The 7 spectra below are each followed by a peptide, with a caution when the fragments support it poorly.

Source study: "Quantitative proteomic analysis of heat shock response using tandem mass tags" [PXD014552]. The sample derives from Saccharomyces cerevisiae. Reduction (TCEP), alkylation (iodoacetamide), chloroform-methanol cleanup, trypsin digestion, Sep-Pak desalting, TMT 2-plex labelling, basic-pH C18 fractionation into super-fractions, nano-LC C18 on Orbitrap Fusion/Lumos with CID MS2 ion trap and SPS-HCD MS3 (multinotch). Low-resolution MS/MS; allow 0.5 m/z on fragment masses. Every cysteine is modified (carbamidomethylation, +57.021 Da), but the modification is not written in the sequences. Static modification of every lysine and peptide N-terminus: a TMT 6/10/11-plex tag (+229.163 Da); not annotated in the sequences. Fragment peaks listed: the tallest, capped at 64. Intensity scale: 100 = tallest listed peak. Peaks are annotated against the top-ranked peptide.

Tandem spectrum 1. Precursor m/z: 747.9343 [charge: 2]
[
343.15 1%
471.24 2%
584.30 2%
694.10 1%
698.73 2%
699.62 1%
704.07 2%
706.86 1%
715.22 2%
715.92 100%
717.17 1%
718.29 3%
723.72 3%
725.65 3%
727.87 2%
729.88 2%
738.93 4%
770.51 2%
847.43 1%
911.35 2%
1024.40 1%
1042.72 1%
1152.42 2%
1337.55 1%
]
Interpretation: unassigned

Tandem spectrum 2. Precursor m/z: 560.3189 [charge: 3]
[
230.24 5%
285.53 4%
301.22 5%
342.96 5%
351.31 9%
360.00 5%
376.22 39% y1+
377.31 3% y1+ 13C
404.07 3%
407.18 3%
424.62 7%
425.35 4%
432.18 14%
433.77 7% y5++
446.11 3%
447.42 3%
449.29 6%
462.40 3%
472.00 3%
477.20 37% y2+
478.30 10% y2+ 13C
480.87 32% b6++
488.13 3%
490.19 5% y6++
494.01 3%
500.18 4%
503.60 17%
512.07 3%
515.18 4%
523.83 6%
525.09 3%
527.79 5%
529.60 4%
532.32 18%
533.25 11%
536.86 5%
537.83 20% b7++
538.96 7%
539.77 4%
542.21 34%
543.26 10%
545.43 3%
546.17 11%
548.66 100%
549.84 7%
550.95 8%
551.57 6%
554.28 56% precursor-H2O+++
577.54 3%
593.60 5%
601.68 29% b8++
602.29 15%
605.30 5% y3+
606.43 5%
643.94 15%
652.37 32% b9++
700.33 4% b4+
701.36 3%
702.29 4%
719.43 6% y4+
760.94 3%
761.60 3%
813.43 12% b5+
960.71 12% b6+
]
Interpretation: LLDELM(ox)NQTK
Reliability: very high

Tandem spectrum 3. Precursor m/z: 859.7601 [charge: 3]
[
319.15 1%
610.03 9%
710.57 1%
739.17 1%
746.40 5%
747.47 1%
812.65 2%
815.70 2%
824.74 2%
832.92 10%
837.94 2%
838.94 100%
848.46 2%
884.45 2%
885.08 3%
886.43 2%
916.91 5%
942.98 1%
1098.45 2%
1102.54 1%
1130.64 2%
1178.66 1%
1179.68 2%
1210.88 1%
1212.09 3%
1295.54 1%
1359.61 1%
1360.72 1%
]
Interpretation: none found

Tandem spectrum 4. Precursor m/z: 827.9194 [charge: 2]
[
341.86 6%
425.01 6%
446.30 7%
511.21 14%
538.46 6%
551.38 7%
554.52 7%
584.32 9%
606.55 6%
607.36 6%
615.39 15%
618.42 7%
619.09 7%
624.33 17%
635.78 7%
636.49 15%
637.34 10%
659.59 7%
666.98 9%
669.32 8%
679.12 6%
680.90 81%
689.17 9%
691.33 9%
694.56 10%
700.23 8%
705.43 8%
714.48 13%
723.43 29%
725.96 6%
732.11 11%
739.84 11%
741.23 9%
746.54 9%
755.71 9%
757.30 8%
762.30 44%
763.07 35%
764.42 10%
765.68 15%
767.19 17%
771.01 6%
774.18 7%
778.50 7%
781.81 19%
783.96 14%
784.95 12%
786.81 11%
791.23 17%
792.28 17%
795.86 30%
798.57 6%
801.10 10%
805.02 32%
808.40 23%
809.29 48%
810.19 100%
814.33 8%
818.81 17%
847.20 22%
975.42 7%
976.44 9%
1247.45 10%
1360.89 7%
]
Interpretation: no confident match

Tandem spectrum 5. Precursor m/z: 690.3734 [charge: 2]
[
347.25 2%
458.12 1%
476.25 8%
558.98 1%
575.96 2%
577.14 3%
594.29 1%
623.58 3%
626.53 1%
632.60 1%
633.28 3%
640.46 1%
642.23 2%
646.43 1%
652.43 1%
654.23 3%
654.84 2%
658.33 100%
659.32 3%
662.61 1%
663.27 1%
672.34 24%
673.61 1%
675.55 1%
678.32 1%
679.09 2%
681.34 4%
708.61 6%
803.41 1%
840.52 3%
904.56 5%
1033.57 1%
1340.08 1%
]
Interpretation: unassigned

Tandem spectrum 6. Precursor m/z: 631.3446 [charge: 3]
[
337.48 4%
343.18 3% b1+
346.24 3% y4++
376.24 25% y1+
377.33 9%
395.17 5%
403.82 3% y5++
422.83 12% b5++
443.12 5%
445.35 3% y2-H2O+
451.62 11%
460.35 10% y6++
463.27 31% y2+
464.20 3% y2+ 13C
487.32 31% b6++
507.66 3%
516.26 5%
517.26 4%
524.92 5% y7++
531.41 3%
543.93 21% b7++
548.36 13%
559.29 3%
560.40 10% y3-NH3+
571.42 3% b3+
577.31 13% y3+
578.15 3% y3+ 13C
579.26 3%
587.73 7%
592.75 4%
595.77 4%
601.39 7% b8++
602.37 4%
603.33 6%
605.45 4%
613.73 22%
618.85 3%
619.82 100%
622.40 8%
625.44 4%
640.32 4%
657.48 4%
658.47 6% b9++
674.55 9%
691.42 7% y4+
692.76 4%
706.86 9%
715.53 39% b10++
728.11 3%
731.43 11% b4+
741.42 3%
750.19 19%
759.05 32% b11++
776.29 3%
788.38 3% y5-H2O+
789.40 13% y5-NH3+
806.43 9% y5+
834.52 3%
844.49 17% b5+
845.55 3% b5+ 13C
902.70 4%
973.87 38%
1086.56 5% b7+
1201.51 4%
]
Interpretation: IIDCIELDNNSK
Reliability: very high

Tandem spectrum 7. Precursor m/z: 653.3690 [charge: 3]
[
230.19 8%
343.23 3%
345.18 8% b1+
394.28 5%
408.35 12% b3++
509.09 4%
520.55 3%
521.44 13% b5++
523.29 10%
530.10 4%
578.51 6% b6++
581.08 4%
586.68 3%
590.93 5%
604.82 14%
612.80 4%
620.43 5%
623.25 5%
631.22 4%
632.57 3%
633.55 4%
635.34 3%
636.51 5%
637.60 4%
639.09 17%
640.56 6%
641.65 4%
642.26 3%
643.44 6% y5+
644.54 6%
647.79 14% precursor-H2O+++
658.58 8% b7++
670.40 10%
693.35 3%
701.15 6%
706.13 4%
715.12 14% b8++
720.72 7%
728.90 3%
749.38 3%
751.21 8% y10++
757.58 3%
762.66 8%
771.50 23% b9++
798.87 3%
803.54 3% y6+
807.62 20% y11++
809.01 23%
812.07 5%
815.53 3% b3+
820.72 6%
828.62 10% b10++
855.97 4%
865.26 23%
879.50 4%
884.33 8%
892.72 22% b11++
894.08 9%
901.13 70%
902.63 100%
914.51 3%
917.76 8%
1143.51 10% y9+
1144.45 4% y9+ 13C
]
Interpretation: DLKPENCLLNQR
Reliability: very high